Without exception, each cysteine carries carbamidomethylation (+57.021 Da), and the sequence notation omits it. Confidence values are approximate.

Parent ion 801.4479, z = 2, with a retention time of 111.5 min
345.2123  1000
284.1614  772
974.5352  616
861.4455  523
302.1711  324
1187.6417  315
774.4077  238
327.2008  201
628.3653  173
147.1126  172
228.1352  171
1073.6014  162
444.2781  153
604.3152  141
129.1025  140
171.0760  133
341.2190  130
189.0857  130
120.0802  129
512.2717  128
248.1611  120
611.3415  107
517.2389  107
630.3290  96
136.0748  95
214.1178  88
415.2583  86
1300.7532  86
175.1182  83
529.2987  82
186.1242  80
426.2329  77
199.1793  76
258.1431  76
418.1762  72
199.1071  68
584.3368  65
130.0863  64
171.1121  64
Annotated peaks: 345.21 = y3; 284.16 = b3-H2O; 974.54 = y9; 861.45 = y8; 302.17 = b3; 1187.64 = y11; 774.41 = y7; 327.20 = y3-H2O; 628.37 = b6; 147.11 = y1; 228.14 = internal LN; 1073.60 = y10; 444.28 = y4; 604.32 = y5; 129.10 = y1-H2O; 171.08 = b2-H2O; 341.22 = internal LLN; 189.09 = b2; 512.27 = b5-NH3; 248.16 = y2; 611.34 = b6-NH3; 214.12 = internal NV; 415.26 = b4; 529.30 = b5; 186.12 = internal NV-CO; 258.14 = internal LSG; 418.18 = internal SGLC; 199.11 = internal PT; 130.09 = y1-NH3; 171.11 = internal GL
Possible sequences:
#1 STLLNVLSGLCVPTK | 0.99
Formula: C70H124N18O22S; Precursor mass error: -2.9 ppm; Matched intensity: 89%; Bond coverage: 12 of 14; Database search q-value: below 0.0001; Source protein: ATP-binding cassette, subfamily A (ABC1), member 8a (Abca8a, D3ZCF8); Location: 529-543; Taxon: Rattus norvegicus; Neutral mass: 1600.881 Da

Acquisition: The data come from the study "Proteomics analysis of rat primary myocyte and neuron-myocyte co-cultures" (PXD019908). Biological source: Rattus norvegicus. Peptides were generated by digestion with trypsin. The data come from Q Exactive.